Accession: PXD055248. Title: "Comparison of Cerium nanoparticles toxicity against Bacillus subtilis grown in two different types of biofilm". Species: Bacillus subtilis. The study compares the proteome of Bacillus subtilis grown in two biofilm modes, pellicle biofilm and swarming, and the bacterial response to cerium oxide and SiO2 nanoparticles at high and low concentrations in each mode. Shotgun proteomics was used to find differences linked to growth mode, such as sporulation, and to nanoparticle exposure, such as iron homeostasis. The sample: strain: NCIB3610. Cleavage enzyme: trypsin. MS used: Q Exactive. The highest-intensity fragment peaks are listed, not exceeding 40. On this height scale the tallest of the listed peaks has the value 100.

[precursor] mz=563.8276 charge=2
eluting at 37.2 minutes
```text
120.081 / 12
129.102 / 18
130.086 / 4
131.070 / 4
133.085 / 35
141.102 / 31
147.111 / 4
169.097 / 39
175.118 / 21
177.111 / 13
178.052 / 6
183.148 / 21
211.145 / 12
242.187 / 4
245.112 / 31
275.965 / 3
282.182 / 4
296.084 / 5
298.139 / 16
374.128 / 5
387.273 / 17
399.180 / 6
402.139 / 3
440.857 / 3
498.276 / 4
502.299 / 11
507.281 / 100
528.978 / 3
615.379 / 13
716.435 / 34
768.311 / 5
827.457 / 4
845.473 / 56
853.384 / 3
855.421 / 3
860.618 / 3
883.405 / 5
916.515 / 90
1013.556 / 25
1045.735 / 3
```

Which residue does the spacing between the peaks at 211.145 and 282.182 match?
The step is 71.037; alanine (A) has residue mass 71.037 and matches it.

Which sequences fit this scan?
LPAETLDVIR
Confidence: firm, 99%

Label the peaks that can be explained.
141.102 → internal PA-CO
169.097 → internal PA
175.118 → y(1)+
183.148 → a(2)+
211.145 → b(2)+
282.182 → b(3)+
298.139 → internal PAE
387.273 → y(3)+
498.276 → y(9)-H2O++
502.299 → y(4)+
507.281 → y(9)++
615.379 → y(5)+
716.435 → y(6)+
827.457 → y(7)-H2O+
845.473 → y(7)+
916.515 → y(8)+
1013.556 → y(9)+

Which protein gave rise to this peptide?
Isocitrate dehydrogenase [NADP] (icd, P39126), residues 75 to 84.

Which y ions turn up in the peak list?
y1, y3, y4, y5, y6, y7, y8 and y9.

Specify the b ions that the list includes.
b2 and b3.